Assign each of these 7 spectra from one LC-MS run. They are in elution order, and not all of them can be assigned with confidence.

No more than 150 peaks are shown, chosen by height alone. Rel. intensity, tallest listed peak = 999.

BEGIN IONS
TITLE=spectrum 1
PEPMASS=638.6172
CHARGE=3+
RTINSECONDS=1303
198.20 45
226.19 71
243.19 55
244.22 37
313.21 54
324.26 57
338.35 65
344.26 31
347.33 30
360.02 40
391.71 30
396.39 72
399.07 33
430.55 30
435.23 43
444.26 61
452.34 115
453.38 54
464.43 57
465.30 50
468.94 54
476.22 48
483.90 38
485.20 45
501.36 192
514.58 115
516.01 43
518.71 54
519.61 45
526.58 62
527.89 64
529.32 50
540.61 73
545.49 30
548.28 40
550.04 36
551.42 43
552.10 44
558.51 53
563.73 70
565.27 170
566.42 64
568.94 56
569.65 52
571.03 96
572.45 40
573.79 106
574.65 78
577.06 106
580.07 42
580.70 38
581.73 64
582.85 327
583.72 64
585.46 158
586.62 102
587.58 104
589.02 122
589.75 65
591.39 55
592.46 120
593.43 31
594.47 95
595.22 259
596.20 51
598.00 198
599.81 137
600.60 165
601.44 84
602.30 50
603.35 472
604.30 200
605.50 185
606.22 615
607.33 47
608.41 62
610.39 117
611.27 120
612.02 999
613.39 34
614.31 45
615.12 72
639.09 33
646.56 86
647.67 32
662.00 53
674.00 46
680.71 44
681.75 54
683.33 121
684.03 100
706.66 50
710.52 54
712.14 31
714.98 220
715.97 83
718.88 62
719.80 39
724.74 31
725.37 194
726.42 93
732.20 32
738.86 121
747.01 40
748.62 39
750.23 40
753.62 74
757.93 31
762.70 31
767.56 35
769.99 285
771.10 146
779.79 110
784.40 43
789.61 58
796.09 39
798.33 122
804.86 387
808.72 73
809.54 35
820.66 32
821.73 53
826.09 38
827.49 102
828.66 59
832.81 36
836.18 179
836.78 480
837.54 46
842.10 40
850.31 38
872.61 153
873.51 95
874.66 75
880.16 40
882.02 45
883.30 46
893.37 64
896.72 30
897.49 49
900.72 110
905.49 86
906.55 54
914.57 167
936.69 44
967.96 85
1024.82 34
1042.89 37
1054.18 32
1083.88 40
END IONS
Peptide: not identified
Measured neutral mass: 1912.830 Da

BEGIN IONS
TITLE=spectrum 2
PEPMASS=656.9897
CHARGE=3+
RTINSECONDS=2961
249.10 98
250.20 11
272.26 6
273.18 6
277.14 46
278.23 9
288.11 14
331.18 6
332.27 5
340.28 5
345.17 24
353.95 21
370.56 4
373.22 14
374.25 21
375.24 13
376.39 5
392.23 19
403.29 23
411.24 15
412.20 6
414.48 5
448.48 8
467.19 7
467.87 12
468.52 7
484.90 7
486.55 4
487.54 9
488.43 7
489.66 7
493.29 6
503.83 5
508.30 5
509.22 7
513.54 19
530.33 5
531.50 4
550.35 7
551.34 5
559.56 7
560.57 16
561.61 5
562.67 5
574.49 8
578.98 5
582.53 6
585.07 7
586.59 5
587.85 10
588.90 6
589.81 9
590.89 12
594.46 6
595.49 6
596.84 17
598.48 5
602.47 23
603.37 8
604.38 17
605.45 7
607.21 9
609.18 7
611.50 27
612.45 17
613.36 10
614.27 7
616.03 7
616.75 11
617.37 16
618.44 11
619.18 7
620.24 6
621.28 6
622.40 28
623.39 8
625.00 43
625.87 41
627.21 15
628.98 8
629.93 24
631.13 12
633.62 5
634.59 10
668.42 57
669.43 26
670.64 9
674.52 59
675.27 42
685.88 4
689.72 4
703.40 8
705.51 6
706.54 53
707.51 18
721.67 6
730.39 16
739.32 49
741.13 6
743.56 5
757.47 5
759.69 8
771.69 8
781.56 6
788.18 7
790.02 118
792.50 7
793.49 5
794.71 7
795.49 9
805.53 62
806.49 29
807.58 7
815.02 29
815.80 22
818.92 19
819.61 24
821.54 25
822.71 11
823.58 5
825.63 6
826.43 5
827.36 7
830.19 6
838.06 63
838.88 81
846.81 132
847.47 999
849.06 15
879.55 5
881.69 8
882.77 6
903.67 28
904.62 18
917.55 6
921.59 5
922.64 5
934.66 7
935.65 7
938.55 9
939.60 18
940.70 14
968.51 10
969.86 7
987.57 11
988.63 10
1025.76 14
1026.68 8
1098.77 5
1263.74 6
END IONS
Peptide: YIDTEVENAIN[Deamidated]GVKQM[Oxidation]K
Reliability: probable, 90%
Lower-ranked matches: YIDTEVENAINGVKQ[Deamidated]M[Oxidation]K (unlikely, 5%)
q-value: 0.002
Measured neutral mass: 1967.947 Da
Identified fragments (top candidate):
- y15++, 846.81
- a2, 249.10
- b15++, 838.88
- y15-H2O++, 838.06
- y12++, 674.52
- y6, 706.54
- y13++, 739.32
- y11++, 625.00
- b5, 622.40
- y7, 821.54
- y6++, 353.95
- y6 isotope, 707.51
- y7 isotope, 822.71
- b5 isotope, 623.39

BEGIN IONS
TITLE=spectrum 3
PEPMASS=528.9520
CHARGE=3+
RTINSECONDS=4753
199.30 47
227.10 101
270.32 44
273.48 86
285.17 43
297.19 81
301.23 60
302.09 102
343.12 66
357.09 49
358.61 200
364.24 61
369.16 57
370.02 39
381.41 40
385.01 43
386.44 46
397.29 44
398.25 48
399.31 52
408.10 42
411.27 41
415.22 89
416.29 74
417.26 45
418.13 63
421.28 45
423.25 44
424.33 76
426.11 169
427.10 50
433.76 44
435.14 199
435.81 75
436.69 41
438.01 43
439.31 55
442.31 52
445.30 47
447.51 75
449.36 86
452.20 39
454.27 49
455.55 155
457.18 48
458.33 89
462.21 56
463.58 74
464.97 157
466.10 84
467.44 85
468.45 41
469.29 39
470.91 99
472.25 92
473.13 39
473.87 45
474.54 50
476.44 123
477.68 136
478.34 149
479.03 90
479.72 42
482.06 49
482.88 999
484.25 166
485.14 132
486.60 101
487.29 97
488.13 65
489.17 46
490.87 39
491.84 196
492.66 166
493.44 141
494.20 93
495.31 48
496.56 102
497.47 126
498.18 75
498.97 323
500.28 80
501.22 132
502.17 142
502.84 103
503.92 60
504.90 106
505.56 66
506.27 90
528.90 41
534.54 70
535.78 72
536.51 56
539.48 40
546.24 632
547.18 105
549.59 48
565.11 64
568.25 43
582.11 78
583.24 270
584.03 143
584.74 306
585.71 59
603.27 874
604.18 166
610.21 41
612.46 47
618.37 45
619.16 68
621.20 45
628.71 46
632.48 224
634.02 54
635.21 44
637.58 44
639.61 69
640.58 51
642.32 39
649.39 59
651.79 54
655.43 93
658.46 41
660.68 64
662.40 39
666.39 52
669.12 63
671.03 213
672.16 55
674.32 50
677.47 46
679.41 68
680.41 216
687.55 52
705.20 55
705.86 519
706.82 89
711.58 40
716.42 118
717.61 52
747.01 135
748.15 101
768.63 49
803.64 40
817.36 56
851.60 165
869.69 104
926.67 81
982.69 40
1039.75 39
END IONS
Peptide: none found
Measured neutral mass: 1583.834 Da

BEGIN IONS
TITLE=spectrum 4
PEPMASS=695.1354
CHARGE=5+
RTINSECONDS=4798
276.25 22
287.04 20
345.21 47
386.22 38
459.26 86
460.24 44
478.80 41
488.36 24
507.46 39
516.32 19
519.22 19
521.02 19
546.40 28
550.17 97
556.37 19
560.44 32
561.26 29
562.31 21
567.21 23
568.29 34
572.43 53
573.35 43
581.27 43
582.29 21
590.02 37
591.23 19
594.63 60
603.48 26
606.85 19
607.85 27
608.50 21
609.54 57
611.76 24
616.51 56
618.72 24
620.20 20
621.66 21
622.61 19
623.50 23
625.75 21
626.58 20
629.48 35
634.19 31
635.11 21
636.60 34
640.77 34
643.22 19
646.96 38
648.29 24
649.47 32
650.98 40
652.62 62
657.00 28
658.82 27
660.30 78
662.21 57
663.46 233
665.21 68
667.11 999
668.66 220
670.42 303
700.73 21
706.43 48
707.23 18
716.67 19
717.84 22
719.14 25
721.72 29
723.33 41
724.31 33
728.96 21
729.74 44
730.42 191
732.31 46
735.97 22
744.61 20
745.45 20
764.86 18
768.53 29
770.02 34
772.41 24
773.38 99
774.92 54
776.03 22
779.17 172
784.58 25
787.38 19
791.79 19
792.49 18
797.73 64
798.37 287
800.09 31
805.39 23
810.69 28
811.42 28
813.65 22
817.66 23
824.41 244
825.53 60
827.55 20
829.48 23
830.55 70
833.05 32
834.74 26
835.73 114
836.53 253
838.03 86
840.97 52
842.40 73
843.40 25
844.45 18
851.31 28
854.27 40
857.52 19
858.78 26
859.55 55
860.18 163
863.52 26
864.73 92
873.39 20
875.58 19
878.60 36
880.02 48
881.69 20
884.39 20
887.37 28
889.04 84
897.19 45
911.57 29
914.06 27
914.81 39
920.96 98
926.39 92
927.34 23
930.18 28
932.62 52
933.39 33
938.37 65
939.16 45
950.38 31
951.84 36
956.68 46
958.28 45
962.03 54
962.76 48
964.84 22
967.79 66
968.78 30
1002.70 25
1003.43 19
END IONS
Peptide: not identified
Measured neutral mass: 3470.641 Da

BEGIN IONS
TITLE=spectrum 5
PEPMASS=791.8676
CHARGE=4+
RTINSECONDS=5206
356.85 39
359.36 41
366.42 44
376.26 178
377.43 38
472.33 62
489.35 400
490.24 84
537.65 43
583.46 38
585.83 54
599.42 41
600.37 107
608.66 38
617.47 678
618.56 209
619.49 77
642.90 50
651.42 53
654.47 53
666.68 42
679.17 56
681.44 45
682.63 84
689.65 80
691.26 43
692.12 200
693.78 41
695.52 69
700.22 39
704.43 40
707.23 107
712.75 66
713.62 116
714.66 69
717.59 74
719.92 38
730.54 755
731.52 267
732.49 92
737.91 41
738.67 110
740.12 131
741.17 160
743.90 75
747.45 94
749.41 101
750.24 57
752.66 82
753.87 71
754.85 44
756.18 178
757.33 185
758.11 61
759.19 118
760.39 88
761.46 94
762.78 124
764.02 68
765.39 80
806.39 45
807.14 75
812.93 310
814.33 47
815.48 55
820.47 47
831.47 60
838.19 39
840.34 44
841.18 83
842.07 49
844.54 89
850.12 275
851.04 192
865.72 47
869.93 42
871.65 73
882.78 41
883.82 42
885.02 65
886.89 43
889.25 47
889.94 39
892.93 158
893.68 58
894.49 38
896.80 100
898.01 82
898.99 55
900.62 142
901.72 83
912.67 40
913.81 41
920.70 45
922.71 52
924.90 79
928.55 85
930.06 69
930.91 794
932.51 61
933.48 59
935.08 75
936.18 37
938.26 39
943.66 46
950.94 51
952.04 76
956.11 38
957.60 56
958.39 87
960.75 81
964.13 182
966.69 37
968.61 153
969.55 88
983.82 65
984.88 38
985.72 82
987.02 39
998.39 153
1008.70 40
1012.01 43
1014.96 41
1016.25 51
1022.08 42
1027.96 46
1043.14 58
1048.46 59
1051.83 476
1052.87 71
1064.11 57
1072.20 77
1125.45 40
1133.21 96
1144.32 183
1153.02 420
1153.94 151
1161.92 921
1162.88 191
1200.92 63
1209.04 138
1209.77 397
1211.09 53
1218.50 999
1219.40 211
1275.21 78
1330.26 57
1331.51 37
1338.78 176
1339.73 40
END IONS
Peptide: FESNFN[Deamidated]TQATNRNTDGSTDYGILQINSR
Reliability: unlikely, 35%
Lower-ranked matches: FESN[Deamidated]FNTQATNRNTDGSTDYGILQINSR (unlikely, 25%); FESNFNTQATNRN[Deamidated]TDGSTDYGILQINSR (unlikely, 5%); FESNFNTQATN[Deamidated]RNTDGSTDYGILQINSR (unlikely, 5%); something else (unlikely, 30%)
Measured neutral mass: 3163.441 Da
Identified fragments (top candidate):
- b22++, 1218.50
- b21++, 1161.92
- y6, 730.54
- y5, 617.47
- b19++, 1051.83
- y4, 489.35
- y6 isotope, 731.52
- y5 isotope, 618.56
- y3, 376.26
- b24++, 1338.78
- y8, 900.62
- y5-NH3, 600.37
- y24+++, 896.80
- b20++, 1133.21
- y4 isotope, 490.24
- y8 isotope, 901.72
- y3 isotope, 377.43

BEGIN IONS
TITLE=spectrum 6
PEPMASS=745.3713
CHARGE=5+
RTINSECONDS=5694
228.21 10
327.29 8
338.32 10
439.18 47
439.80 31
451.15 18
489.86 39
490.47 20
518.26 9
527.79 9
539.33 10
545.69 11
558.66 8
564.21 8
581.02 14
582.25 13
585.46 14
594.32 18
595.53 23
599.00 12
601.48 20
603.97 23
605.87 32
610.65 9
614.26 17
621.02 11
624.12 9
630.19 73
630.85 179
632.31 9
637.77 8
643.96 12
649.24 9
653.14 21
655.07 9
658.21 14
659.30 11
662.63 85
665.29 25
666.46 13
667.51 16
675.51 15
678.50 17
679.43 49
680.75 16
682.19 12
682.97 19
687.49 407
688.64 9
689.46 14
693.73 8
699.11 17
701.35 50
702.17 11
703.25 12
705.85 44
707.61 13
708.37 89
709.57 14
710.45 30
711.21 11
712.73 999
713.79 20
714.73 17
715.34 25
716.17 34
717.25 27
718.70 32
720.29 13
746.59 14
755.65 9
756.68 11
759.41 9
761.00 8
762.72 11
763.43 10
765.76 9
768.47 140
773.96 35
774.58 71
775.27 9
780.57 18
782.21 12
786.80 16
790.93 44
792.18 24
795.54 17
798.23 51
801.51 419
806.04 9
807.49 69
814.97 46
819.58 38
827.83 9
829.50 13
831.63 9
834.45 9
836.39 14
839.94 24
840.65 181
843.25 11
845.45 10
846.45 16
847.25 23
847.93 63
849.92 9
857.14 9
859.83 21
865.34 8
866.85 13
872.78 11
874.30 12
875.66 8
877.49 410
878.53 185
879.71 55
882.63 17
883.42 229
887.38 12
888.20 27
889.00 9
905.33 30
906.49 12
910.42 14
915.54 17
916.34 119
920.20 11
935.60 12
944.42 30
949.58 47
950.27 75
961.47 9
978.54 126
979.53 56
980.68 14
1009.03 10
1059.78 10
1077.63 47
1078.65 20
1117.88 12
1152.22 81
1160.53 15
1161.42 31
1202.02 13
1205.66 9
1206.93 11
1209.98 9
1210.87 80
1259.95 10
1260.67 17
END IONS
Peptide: [Carbamidomethyl]-HSSLNAAHNTVTFAAGLHEC[Carbamidomethyl]GSVVQVTPDTLIYR
Reliability: unlikely, 30%
Lower-ranked matches: something else (likely, 70%)
Measured neutral mass: 3721.820 Da
Identified fragments:
- y7, 877.49
- y7 isotope, 878.53
- y8, 978.54
- y8 isotope, 979.53
- y9, 1077.63
- y8++, 489.86
- y5, 665.29
- y9 isotope, 1078.65
- y5 isotope, 666.46

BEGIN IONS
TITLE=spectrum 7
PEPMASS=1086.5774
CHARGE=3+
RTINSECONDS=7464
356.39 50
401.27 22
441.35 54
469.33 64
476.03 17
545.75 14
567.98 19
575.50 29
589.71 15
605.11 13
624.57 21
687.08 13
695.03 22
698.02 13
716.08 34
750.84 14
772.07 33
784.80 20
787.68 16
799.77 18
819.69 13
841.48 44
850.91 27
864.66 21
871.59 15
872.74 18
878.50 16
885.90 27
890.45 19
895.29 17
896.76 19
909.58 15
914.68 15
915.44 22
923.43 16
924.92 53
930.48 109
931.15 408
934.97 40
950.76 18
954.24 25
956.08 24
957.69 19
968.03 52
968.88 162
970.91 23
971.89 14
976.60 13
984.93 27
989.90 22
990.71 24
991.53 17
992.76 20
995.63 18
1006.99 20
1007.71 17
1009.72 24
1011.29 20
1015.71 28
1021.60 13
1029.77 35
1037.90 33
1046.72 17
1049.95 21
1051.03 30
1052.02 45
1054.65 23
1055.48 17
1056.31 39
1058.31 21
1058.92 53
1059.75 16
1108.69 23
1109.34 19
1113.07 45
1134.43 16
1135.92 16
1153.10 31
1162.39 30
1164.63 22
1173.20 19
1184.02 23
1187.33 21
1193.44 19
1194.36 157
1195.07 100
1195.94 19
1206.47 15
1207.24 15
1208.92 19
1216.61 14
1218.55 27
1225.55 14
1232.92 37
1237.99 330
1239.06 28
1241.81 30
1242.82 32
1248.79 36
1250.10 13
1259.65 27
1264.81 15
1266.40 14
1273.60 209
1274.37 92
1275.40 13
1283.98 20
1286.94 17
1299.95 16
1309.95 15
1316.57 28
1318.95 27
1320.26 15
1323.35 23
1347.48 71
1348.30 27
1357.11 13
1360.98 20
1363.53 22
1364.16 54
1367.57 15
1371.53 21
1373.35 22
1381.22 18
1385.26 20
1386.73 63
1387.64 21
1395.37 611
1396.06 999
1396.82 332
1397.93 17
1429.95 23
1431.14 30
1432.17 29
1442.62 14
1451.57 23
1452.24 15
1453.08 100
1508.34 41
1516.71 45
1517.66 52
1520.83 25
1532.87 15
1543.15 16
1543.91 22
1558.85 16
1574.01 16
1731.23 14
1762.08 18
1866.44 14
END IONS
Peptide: not identified
Measured neutral mass: 3256.710 Da

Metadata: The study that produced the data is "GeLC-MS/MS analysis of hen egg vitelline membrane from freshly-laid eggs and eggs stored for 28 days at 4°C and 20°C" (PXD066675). The sample was sourced from Gallus gallus. Sample details: strain: Lohmann Tradition laying hens; material: egg vitelline membrane; time: 28 days storage; treatment: storage at 20 °C. Enzyme used for proteolysis: trypsin. Which instrument? LTQ Orbitrap Velos. Fragment tolerance: 0.5 m/z.